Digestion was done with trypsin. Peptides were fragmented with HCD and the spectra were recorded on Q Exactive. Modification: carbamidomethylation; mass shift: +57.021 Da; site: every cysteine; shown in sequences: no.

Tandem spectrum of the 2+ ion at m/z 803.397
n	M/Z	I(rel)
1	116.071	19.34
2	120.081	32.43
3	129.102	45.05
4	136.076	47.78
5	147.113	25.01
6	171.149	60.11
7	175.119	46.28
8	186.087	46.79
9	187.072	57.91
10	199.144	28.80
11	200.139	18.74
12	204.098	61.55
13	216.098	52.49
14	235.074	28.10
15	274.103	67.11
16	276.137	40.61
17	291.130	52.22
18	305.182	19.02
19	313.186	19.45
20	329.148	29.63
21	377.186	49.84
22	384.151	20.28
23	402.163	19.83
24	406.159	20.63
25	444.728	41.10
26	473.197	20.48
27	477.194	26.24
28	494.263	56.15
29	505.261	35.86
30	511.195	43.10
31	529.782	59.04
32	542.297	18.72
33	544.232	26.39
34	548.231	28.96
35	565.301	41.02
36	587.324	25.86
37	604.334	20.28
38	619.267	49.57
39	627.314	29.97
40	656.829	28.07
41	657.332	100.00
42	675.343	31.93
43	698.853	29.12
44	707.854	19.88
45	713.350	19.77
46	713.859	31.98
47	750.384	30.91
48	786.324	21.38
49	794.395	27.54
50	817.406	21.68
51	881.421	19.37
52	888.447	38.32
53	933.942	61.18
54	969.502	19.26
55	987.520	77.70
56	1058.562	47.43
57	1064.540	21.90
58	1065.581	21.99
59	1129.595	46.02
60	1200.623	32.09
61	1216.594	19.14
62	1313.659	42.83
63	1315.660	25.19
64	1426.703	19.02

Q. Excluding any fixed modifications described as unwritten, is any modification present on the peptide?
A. Yes, the peptide is modified: oxidation on M1.

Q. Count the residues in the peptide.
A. 16 residues in total.

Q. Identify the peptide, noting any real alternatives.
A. M(+15.99)KTPLTEAVAAADSQG
Confidence in the match: 99%

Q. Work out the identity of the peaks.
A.
y2-H2O	186.09
y2-NH3	187.07
y2	204.10
SQ internal	216.10
y3-NH3	274.10
b2	276.14
y3	291.13
b3-CH4SO	313.19
AAAD internal	329.15
b3	377.19
ADSQ internal	402.16
y4	406.16
b8++	444.73
y5	477.19
b9++	494.26
b10++	529.78
y6	548.23
b11++	565.30
b5	587.32
y7	619.27
p-H2O++	794.40
b7	817.41
b8	888.45
b9-H2O	969.50
b9	987.52
b10	1058.56
b11	1129.60
b12	1200.62
b13	1315.66

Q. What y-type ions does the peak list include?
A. y2, y3, y4, y5, y6 and y7.

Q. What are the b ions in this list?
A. b2, b3, b5, b7, b8, b9, b10, b11, b12 and b13.